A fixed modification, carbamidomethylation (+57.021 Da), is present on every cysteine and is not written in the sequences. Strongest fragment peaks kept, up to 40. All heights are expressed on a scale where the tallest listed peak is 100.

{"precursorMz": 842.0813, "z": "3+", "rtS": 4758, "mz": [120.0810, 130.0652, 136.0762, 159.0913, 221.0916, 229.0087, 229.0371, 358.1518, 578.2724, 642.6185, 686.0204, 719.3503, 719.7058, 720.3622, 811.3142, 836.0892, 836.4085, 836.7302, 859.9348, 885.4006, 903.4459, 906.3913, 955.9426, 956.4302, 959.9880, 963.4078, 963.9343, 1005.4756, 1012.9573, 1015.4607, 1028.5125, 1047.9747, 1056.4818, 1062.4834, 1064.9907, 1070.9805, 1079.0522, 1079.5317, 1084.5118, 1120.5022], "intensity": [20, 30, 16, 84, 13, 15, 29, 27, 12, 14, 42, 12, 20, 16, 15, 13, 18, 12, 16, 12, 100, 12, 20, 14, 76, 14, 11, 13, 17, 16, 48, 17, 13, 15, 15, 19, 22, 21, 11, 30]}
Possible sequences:
1) YGFTHLSTGELLREELASESER	90%
Mods: none; Elemental formula: C109H170N30O39; Theoretical neutral mass: 2523.2241 Da; Error: -0.8 ppm; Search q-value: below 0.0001; From protein: Adenylate kinase isoenzyme 5 (AK5, Q9Y6K8); Residues: 400-421; Measured neutral mass: 2523.222 Da
Fragment matches: 120.0810 (F immonium); 136.0762 (Y immonium); 221.0916 (b2); 719.3503 (b6); 836.4085 (parent-NH3+++); 859.9348 (y15++); 903.4459 (y16++); 959.9880 (y17++); 1028.5125 (y18++)

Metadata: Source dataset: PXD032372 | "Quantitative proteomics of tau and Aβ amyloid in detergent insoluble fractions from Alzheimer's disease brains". Taxonomy: Homo sapiens. Experimental condition: material: frontal cortex; clinical group: Alzheimer's disease. Digestion was done with trypsin. Acquisition details: instrument Orbitrap Eclipse, fragmentation HCD.